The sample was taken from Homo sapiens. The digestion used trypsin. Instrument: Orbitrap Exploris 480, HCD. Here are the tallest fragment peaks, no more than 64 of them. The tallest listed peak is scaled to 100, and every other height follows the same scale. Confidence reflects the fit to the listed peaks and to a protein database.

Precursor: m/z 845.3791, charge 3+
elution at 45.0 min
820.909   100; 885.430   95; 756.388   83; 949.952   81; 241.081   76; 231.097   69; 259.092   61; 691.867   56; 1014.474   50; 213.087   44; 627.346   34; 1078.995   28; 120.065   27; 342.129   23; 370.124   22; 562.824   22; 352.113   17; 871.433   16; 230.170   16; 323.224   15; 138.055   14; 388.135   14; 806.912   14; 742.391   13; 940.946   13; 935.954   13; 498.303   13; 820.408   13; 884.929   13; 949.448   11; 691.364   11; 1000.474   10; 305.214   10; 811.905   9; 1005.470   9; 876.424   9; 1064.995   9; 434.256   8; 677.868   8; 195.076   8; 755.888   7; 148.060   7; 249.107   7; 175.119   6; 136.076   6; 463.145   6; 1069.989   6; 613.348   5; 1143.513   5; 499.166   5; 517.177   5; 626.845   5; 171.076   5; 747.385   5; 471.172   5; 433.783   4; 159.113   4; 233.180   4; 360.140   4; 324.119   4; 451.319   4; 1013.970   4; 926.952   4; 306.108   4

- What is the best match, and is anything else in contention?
  1) (+304.21)-EK(+304.21)EEEEEEEEEEEET - 99%

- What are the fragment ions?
  120.065 (y(1)); 231.097 (y(2)-H2O); 241.081 (internal EE-H2O); 249.107 (y(2)); 259.092 (internal EE); 305.214 (whole tag); 360.140 (y(3)-H2O); 370.124 (internal EEE-H2O); 388.135 (internal EEE); 433.783 (b(2) 2+); 434.256 (b(1)); 498.303 (b(3) 2+); 517.177 (internal EEEE); 562.824 (b(4) 2+); 627.346 (b(5) 2+); 691.867 (b(6) 2+); 747.385 (b(7)-H2O 2+); 756.388 (b(7) 2+); 811.905 (b(8)-H2O 2+); 820.909 (b(8) 2+); 876.424 (b(9)-H2O 2+); 885.430 (b(9) 2+); 940.946 (b(10)-H2O 2+); 949.952 (b(10) 2+); 1005.470 (b(11)-H2O 2+); 1014.474 (b(11) 2+); 1069.989 (b(12)-H2O 2+); 1078.995 (b(12) 2+); 1143.513 (b(13) 2+)